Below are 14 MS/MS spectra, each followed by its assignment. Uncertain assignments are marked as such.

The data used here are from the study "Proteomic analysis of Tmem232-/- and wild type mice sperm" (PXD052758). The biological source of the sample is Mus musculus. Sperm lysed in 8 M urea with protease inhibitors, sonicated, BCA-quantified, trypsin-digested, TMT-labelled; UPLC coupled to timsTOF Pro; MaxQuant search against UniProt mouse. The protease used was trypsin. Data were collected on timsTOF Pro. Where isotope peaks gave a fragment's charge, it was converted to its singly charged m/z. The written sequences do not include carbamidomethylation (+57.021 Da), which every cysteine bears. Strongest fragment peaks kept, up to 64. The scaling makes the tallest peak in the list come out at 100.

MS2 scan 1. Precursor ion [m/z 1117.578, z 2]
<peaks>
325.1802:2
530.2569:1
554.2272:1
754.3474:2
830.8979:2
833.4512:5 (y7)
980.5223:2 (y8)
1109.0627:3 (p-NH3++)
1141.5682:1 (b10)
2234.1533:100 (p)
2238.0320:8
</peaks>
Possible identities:
1) KPVDIECEAVLFPNISFQK [60%]
2) something else [40%]

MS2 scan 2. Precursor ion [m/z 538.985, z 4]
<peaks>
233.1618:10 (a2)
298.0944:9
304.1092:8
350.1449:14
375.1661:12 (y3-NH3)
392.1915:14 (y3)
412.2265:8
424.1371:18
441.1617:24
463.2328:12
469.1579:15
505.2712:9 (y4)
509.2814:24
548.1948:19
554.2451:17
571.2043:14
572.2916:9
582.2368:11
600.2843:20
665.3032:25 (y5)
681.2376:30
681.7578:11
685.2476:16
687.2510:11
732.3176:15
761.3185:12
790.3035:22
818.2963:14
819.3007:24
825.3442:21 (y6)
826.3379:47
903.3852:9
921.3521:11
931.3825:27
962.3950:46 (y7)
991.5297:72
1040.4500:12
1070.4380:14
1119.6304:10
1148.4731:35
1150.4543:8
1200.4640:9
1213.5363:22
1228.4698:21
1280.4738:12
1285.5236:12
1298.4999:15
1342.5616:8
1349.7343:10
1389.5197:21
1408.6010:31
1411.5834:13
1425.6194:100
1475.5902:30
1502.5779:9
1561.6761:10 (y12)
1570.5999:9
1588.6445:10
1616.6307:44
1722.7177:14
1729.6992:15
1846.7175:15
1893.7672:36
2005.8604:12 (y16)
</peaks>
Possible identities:
1) FIGNCHPDHLHCCINMK [90%]
Explained intensity: 13% | Species: Mus musculus

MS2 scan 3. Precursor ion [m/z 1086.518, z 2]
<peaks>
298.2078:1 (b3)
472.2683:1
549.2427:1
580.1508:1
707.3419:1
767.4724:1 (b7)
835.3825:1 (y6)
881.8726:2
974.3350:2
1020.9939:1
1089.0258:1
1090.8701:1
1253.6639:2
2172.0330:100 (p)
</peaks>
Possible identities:
1) LLALLQDSWCHEENCKR [60%]
2) something else [40%]

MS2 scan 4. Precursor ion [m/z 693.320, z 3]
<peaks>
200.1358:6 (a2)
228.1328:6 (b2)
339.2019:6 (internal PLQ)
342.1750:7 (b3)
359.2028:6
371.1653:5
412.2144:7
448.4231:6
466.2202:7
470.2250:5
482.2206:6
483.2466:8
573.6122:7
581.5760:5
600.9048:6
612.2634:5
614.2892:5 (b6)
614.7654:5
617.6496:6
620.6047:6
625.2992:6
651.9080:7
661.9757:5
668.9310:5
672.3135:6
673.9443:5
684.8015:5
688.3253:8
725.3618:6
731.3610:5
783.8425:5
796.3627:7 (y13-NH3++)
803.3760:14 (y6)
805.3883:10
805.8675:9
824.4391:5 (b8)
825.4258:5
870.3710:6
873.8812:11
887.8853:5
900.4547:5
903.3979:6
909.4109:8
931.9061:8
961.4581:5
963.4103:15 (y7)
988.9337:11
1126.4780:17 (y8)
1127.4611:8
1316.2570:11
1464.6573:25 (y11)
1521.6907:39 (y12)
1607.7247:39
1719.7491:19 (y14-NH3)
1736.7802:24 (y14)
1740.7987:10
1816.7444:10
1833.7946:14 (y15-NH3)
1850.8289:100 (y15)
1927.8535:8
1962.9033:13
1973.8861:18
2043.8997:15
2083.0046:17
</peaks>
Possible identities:
1) NINQSGPLQYCDNYHVR [99%]
Explained intensity: 45% | Species: Mus musculus

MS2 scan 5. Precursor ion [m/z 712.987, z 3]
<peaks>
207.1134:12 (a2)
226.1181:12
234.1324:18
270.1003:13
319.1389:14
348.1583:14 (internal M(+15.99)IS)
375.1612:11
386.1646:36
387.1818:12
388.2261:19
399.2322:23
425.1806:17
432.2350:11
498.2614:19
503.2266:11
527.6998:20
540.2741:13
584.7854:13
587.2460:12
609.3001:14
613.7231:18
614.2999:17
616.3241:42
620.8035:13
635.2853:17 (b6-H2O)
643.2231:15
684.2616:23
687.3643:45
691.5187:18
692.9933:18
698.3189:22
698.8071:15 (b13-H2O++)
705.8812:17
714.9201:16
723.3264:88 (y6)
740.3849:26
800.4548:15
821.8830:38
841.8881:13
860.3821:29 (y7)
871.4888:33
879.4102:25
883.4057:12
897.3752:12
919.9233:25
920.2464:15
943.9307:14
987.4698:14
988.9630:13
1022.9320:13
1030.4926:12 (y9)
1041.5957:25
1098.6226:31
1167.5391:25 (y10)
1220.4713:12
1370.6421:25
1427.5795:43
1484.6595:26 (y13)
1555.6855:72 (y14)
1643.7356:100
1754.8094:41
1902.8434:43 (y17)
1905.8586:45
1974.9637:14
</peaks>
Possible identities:
1) SFM(+15.99)ISADMAHAVHPNYSDK [85%]
2) something else [15%]
Explained intensity: 23%

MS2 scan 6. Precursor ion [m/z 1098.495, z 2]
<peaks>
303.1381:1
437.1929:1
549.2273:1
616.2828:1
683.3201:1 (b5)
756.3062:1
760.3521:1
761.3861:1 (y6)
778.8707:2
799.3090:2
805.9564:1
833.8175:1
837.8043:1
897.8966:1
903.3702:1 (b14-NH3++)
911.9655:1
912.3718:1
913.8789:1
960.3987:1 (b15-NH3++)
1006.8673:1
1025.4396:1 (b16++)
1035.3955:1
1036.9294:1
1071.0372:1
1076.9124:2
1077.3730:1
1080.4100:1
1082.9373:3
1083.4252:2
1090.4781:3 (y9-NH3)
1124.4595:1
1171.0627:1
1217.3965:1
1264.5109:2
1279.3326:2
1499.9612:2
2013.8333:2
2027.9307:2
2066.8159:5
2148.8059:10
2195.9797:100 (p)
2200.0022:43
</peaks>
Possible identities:
1) YRHPECFVCADCNLNLK [60%]
2) something else [40%]

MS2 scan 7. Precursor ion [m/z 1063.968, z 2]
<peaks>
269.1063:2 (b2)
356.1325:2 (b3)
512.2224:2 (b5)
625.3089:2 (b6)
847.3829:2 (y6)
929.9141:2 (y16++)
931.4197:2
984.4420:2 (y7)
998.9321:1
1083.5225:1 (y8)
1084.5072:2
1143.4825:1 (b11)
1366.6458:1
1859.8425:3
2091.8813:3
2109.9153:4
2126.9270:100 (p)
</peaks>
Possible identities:
1) MHSVGICGSDVHYWEHGR [90%]
Explained intensity: 88% | Species: Mus musculus

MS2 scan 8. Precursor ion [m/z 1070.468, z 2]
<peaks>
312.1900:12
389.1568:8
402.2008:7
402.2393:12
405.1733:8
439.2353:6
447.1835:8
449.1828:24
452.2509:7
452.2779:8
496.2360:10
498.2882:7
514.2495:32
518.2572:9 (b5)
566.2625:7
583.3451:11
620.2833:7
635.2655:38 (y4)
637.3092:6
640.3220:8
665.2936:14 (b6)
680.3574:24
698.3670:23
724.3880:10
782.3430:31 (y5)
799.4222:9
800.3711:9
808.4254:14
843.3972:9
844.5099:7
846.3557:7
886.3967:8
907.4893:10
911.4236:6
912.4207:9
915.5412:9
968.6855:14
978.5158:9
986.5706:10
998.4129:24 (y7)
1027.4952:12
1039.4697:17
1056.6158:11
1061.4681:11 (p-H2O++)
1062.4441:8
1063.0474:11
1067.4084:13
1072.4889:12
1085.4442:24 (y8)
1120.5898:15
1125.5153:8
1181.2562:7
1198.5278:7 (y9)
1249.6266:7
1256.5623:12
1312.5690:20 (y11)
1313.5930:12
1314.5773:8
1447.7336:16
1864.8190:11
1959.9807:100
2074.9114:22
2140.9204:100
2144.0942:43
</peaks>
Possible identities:
1) FAGLEM(+15.99)YGGLSSEFWCNR [99%]
Explained intensity: 18% | Species: Mus musculus

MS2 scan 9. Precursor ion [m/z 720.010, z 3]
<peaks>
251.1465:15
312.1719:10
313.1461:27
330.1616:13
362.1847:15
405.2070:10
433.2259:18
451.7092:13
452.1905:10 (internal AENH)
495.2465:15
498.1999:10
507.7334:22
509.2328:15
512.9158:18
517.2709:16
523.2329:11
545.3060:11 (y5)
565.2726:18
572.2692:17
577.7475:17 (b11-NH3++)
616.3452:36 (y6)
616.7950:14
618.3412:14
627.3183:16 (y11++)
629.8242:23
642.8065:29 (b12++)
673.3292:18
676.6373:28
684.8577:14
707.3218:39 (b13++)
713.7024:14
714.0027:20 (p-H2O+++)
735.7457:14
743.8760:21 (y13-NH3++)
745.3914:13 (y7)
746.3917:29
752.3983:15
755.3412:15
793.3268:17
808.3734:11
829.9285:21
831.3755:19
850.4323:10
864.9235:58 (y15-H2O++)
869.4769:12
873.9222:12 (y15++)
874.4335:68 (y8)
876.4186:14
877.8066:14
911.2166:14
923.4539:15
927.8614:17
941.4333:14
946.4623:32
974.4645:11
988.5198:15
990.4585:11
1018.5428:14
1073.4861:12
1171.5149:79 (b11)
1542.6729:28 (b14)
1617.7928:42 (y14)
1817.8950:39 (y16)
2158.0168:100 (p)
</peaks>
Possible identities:
1) (-17.03)-QASAAENHIHELEEALAGER [90%]
Explained intensity: 46% | Species: Mus musculus

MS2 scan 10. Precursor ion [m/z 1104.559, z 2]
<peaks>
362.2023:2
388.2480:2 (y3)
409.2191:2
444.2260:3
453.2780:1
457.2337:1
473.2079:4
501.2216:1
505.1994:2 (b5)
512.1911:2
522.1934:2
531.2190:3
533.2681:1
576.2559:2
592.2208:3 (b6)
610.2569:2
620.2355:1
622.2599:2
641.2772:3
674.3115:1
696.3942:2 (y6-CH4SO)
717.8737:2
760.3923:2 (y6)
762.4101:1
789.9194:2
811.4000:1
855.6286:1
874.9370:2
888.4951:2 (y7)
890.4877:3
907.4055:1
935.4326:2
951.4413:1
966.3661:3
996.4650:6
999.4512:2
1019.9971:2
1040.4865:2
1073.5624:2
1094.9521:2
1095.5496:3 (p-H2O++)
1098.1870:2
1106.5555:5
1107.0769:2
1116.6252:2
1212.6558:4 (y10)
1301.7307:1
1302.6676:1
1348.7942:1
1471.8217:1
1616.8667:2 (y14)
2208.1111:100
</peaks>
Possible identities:
1) ATTACSFAVSPNLKPM(+15.99)QQIK [90%]
Explained intensity: 11%

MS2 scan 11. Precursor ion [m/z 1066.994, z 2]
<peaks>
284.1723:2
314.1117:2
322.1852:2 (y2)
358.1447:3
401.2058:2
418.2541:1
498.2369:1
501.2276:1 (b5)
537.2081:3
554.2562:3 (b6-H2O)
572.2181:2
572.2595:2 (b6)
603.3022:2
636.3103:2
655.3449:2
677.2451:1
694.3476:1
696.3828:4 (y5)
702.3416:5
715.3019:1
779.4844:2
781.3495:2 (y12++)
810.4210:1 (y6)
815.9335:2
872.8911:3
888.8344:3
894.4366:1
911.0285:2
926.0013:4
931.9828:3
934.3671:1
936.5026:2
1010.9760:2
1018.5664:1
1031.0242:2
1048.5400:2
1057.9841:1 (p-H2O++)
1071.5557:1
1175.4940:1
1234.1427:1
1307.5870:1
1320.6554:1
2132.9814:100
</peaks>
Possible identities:
1) DGVTQAMDDFDKNQFVFR [90%]
Explained intensity: 9% | Species: Mus musculus

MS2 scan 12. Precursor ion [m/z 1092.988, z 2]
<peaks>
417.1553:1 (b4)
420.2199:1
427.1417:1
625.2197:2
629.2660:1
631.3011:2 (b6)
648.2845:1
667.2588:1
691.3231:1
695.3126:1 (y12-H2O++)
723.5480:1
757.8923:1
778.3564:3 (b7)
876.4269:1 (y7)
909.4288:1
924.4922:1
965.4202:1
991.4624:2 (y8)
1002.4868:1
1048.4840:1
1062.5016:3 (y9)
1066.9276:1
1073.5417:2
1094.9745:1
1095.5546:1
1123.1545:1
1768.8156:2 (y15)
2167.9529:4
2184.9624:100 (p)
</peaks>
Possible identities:
1) AEESLTFNACADQDKLCGR [90%]
Explained intensity: 80%

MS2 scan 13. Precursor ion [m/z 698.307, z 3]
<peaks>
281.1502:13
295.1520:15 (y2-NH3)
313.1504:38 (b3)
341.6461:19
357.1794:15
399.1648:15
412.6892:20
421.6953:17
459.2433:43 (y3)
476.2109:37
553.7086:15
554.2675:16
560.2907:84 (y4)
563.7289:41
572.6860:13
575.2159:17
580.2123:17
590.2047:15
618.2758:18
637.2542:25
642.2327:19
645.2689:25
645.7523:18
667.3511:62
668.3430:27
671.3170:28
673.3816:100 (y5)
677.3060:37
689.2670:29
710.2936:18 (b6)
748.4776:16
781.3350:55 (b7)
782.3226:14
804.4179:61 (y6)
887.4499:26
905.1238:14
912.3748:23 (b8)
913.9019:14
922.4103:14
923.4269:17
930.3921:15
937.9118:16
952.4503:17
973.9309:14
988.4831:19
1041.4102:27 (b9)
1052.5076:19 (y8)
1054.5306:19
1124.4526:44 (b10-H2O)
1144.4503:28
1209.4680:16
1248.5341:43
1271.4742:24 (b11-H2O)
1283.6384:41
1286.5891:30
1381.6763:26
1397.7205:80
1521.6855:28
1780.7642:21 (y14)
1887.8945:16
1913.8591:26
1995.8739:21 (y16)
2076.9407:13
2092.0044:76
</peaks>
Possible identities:
1) PSQMEHAMETM(+15.99)MLTFHR [90%]
2) PSQMEHAMETMM(+15.99)LTFHR [10%]
Positional isomers that this scan does not fully resolve.
Explained intensity: 33% | Species: Mus musculus

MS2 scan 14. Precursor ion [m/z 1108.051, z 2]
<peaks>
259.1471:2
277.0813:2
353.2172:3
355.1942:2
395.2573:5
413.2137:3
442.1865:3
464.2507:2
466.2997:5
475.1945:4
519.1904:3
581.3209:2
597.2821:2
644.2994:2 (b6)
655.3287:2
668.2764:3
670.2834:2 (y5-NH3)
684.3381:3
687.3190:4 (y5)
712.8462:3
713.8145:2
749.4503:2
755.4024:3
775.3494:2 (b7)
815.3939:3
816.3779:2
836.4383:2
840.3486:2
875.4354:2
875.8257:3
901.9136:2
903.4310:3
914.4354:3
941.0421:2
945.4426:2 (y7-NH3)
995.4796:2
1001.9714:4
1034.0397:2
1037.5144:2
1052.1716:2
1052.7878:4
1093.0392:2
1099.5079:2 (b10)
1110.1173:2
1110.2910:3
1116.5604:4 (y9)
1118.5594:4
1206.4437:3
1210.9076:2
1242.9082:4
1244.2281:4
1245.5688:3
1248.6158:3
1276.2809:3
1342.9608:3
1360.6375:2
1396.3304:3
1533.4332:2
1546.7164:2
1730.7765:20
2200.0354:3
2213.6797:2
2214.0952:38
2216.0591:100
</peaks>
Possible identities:
1) (-17.03)-QAQYLGMPINGPFKPDHYR [60%]
2) something else [40%]